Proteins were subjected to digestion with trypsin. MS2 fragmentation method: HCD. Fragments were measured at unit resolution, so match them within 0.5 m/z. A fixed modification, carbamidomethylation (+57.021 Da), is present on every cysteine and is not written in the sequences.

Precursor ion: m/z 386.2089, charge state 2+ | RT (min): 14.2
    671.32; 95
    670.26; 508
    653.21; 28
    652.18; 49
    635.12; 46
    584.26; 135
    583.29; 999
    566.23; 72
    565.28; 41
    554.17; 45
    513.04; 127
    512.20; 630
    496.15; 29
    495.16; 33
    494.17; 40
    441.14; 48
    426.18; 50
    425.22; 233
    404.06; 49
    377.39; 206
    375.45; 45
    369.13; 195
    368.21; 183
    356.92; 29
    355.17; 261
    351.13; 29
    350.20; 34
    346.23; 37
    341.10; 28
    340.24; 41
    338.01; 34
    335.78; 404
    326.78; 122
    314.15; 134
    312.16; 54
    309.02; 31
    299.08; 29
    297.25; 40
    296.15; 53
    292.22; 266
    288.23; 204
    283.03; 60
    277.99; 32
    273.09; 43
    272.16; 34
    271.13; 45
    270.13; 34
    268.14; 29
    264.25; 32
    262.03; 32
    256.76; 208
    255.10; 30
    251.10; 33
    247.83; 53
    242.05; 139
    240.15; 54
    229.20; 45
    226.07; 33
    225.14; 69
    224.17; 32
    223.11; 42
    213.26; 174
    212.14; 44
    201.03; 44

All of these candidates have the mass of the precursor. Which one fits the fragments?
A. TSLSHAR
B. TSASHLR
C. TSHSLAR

TSASHLR, choice B. The b and y ion matches total 5 for A, 9 for B and 5 for C.

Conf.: very high, 99%
Explained peaks: 242.05 -> b3-H2O, 256.76 -> y4^2, 288.23 -> y2, 292.22 -> y5^2, 326.78 -> y6-H2O^2, 335.78 -> y6^2, 377.39 -> parent-H2O^2, 425.22 -> y3, 426.18 -> y3 M+1, 512.20 -> y4, 513.04 -> y4 M+1, 565.28 -> y5-H2O, 583.29 -> y5, 584.26 -> y5 M+1, 670.26 -> y6, 671.32 -> y6 M+1